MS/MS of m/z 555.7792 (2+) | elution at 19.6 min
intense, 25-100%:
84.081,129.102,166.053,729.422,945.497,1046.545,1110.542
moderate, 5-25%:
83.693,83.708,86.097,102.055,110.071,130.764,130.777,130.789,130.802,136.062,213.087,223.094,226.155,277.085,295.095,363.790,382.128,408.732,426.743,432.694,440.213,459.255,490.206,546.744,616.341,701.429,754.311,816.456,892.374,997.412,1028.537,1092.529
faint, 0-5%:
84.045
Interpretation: RTKTEISEM[+15.9949] [highly likely]
PTMs: oxidation on M9
Elemental formula: C44H79N13O18S
Monoisotopic mass: 1109.5387 Da
Precursor mass error: +4.7 ppm
Share of listed intensity explained: 53%
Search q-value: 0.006
From protein: Keratin, type II cytoskeletal 8 (KRT8, P05787)
Measured neutral mass: 1109.544 Da
Peak labels: 84.045 = Imm-E-H2O; 84.081 = Imm-K-NH3; 86.097 = Imm-L/I; 102.055 = Imm-E; 166.053 = y1; 277.085 = y2-H2O; 295.095 = y2; 382.128 = y3; 408.732 = b7++; 616.341 = b5; 701.429 = a6; 729.422 = b6; 816.456 = b7; 945.497 = b8; 1110.542 = prec

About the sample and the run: The sample was sourced from Homo sapiens. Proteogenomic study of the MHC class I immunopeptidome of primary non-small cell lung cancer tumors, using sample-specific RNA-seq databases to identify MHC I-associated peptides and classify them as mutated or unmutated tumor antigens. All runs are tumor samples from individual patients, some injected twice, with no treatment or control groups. Sample details: material: lung tumor tissue; clinical group: non-small cell lung carcinoma; extract: MHC class I immunoprecipitation (W6/32), eluted peptides. Keep in mind that nobody digested this sample with a protease before measuring it. Mass spectrometer: orbitrap.